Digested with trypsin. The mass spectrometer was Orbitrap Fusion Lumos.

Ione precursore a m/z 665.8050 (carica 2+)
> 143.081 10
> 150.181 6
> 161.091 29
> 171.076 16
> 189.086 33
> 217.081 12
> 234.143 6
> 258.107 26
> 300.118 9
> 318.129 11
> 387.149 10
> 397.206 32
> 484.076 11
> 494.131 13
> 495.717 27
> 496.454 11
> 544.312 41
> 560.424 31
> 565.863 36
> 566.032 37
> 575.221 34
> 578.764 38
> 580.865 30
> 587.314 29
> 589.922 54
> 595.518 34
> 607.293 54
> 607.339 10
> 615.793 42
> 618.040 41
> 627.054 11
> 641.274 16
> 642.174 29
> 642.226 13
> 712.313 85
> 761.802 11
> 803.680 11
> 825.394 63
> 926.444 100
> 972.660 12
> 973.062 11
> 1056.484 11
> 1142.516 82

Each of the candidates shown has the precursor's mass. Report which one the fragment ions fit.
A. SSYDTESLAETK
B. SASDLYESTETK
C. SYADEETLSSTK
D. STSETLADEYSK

Candidate D. Matches (b and y ions) = 1 for A, 0 for B, 0 for C and 8 for D.

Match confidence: 99%
Fragment assignments: 234.143 (y(2)), 397.206 (y(3)), 641.274 (y(5)), 712.313 (y(6)), 825.394 (y(7)), 926.444 (y(8)), 1142.516 (y(10)), 189.086 (b(2)), 171.076 (b(2)-H2O), 258.107 (b(3)-H2O), 387.149 (b(4)-H2O), 161.091 (a(2)), 217.081 (internal SE), 300.118 (internal TSE-H2O), 318.129 (internal TSE)